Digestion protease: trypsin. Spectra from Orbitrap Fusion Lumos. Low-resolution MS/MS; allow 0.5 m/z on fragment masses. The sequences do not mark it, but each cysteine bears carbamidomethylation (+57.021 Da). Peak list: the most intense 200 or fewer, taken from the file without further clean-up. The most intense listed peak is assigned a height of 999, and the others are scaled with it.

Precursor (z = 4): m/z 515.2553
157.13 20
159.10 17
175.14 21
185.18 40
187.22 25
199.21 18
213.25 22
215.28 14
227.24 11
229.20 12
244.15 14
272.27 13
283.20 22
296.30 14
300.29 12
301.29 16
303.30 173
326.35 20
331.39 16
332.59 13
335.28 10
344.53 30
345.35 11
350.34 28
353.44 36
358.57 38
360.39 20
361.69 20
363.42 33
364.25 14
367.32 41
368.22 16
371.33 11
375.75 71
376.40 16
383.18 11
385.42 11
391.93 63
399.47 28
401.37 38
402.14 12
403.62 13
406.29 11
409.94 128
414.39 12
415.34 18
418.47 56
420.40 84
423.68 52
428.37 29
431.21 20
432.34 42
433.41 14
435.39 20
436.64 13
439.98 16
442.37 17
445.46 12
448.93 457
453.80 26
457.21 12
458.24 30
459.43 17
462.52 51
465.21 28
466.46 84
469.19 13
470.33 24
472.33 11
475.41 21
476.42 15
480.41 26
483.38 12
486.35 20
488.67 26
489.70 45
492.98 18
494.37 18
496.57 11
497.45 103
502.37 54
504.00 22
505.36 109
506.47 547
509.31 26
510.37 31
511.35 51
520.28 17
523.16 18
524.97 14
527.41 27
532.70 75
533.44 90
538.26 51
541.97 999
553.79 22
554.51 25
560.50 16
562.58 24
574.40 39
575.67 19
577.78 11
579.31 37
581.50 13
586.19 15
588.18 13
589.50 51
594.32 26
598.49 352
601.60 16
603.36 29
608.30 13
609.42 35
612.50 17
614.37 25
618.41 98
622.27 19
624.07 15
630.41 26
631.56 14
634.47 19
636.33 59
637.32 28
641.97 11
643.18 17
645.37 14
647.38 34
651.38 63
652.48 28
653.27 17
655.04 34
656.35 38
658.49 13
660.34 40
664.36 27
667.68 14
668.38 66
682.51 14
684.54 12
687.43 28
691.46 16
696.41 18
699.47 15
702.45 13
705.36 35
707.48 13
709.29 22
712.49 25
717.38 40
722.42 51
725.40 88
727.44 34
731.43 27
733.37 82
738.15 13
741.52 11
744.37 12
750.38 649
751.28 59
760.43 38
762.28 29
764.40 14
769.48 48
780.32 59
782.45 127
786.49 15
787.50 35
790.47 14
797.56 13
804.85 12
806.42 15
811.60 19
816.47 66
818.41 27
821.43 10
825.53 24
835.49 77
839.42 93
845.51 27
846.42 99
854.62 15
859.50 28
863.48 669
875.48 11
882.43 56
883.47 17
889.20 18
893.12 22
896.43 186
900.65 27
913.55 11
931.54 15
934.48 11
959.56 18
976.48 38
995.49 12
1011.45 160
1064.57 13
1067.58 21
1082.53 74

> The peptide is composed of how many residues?
20 residues long.

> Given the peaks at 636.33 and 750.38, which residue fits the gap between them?
Between the peaks lies a gap of 114.05, matching asparagine (N), for which the residue mass is 114.04.

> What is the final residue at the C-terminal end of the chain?
That is arginine (R).

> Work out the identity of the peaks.
* 175.14 = y1
* 303.30 = y2
* 505.36 = y4
* 668.38 = y5
* 725.40 = y6
* 782.45 = y7
* 839.42 = y8
* 420.40 = y8++
* 896.43 = y9
* 448.93 = y9++
* 1011.45 = y10
* 506.47 = y10++
* 1082.53 = y11
* 541.97 = y11++
* 598.49 = y12++
* 213.25 = b2
* 350.34 = b3
* 465.21 = b4
* 579.31 = b5
* 636.33 = b6
* 750.38 = b7
* 863.48 = b8
* 976.48 = b9
* 497.45 = y10-H2O++
* 618.41 = b6-H2O
* 733.37 = b7-NH3
* 845.51 = b8-H2O
* 185.18 = a2
* 637.32 = b6 13C
* 751.28 = b7 13C

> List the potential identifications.
LVHDNGNIIADGGGGYSDKR (prob. 0.99)

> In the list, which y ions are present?
y1, y2, y4, y5, y6, y7, y8, y9, y10, y11 and y12.

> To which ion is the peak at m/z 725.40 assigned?
The identity of the m/z 725.40 peak is y6: the last 6 residues (GYSDKR), charge 1+.

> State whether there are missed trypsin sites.
1 missed, following K19.

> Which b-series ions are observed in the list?
b2, b3, b4, b5, b6, b7, b8 and b9.